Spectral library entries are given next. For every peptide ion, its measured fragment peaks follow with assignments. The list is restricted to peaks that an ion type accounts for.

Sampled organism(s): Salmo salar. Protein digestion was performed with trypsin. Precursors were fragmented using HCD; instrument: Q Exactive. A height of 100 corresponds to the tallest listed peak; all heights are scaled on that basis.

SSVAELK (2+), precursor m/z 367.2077
102.055	41% = immonium E
129.102	58% = y1-H2O
130.086	32% = y1-NH3
147.076	100% = a2
147.113	65% = y1
157.060	8% = b2-H2O
175.071	54% = b2
242.186	13% = y2-H2O
243.170	5% = y2-NH3
256.127	15% = b3-H2O
258.143	5% = SVA internal
260.196	81% = y2
280.175	4% = y5++
300.155	38% = VAE internal
371.229	19% = y3-H2O
387.187	4% = SVAE internal
389.238	8% = y3
460.276	83% = y4
559.344	52% = y5
646.377	15% = y6
Estimated probability: 99%

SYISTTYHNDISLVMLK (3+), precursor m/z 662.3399
104.053	6% = immonium M
110.071	6% = immonium H
129.102	14% = y1-H2O
130.086	7% = y1-NH3
136.076	40% = immonium Y
147.113	15% = y1
223.107	100% = a2
251.102	25% = b2
260.197	11% = y2
316.150	4% = DIS internal
391.238	10% = y3
585.321	7% = y10++
690.422	3% = y6
811.418	8% = y14++
867.954	5% = y15++
1169.635	3% = y10
Estimated probability: 99%

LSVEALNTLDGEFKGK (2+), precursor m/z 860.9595
120.081	54% = immonium F
129.102	100% = y1-H2O
130.087	30% = y1-NH3
147.113	31% = y1
173.129	50% = a2
183.112	18% = b2-H2O
186.124	19% = y2-H2O
187.107	38% = y2-NH3
201.124	52% = b2
204.135	38% = y2
282.180	41% = b3-H2O
300.157	19% = VEA internal
387.188	26% = SVEA internal
479.297	17% = y4
482.261	27% = b5-H2O
500.278	15% = b5
665.353	42% = y6
780.379	24% = y7
1108.546	30% = y10
1292.685	17% = y12
Estimated probability: 99%